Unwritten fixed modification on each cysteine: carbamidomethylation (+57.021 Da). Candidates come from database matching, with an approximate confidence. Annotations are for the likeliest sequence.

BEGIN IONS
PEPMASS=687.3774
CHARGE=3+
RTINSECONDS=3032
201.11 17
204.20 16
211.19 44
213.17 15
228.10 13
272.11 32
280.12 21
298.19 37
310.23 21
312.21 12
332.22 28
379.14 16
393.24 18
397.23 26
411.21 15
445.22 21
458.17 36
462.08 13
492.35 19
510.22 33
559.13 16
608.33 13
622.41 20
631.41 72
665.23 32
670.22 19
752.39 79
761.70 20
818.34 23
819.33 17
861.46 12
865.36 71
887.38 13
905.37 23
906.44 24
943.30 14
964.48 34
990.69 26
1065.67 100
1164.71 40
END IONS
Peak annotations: 458.17 = y4+, 280.12 = y5++ +T, 818.34 = y8+ +GTT, 905.37 = y9+ +S, 665.23 = y13++, 943.30 = b10+, 887.38 = y9-H2O+, 228.10 = b3-H2O+, 559.13 = y5+ or y11++
Likeliest peptide: STGAGLEDIVIVSGTTTPITK (90%)
Mods: none
Chemical formula: C89H154N22O33
Monoisotopic mass: 2059.1049 Da
Mass error: +2.7 ppm
Share of listed intensity explained: 17%
Bonds covered: 6 of 20
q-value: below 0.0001
From protein: Putative sugar kinase YoaC (yoaC, O34861)
Protein positions: 246-266
Residues the ladder does not order: S1-D8, I9-V10, I11-V12, G14-T16, P18-K21

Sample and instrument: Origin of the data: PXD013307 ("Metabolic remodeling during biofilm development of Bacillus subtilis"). Taxon: Bacillus subtilis subsp. subtilis NCIB 3610 = ATCC 6051 = DSM 10. The sample: strain: NCIB 3610; material: pellicle biofilm cells; time: 28 h. Proteins were cut into peptides with trypsin. Fragmented using HCD. Fragment m/z values are accurate only to about 0.5.